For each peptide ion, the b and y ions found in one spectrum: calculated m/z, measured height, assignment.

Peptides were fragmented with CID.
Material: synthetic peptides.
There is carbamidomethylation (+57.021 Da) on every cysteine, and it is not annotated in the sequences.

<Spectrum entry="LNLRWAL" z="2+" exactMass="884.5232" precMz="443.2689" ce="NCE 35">
<mz>132.102 203.139 228.134 273.163 329.705 341.218 342.203 377.722 386.727 389.218 497.319 545.319 658.404 683.399 754.436 772.446</mz>
<i>12 10 41 1 9 31 9 55 10 11 16 29 100 13 72 26</i>
<ion>"y1" "y2" "b2" "y4(2+)" "y5(2+)" "b3" "b5(2+)" "b6(2+)" "y6(2+)" "y3" "b4" "y4" "y5" "b5" "b6" "y6"</ion>
</Spectrum>

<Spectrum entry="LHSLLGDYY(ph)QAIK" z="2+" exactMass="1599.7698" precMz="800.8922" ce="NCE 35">
<mz>251.150 260.197 331.234 338.182 433.196 451.266 459.293 519.221 564.350 571.750 575.763 621.372 635.779 671.297 675.821 702.322 727.839 736.399 744.350 865.386 899.462 980.412 1037.434 1142.492 1150.518 1263.602 1270.550 1341.588 1350.634 1454.672</mz>
<i>14 3 5 7 8 10 3 2 35 3 3 3 2 8 1 2 6 14 22 15 4 11 100 5 33 22 6 8 57 10</i>
<ion>"b2" "y2" "y3" "b3" "y6(2+)" "b4" "y4" "y8(2+)" "b5" "b9(2+)" "y9(2+)" "b6" "b10(2+)" "b11(2+)" "y11(2+)" "y5" "b12(2+)" "b7" "y12(2+)" "y6" "b8" "y7" "y8" "b9" "y9" "y10" "b10" "b11" "y11" "b12"</ion>
</Spectrum>

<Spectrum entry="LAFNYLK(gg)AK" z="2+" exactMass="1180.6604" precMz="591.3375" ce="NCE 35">
<mz>185.128 218.150 287.190 332.197 425.743 446.240 460.288 499.277 534.795 573.372 609.303 722.387 736.435 850.478 964.525 997.547 1035.562 1068.584</mz>
<i>5 8 7 5 4 6 34 100 20 52 10 6 36 35 13 32 9 4</i>
<ion>"b2" "y2" "y4(2+)" "b3" "y6(2+)" "b4" "y3" "y7(2+)" "y8(2+)" "y4" "b5" "b6" "y5" "y6" "b7" "y7" "b8" "y8"</ion>
</Spectrum>

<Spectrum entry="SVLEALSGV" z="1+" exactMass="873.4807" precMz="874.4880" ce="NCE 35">
<mz>262.140 300.192 375.224 429.234 446.261 500.271 575.304 613.356 688.388 700.388 757.409</mz>
<i>1 2 3 4 12 33 11 80 19 100 68</i>
<ion>"y3" "b3" "y4" "b4" "y5" "b5" "y6" "b6" "y7" "b7" "b8"</ion>
</Spectrum>

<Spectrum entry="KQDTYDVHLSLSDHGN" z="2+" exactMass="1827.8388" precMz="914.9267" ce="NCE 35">
<mz>327.141 372.188 442.168 473.235 490.233 529.200 539.767 550.772 594.288 597.281 636.299 642.284 694.346 729.316 751.326 786.850 820.389 842.400 848.900 850.394 850.879 979.459 987.453 1078.528 1100.537 1187.569 1193.555 1300.653 1356.618 1387.685 1457.666 1502.712 1572.693</mz>
<i>16 8 3 3 3 11 3 1 1 100 5 9 3 38 34 7 28 46 68 43 26 34 16 35 31 11 11 15 8 5 11 39 5</i>
<ion>"y3" "b3" "y4" "b4" "y9(2+)" "y5" "y10(2+)" "b9(2+)" "b10(2+)" "y11(2+)" "b5" "y6" "b12(2+)" "y7" "b6" "y14(2+)" "b14(2+)" "y8" "b15(2+)" "b7" "y15(2+)" "y9" "b8" "y10" "b9" "b10" "y11" "b11" "y12" "b12" "y13" "b13" "y14"</ion>
</Spectrum>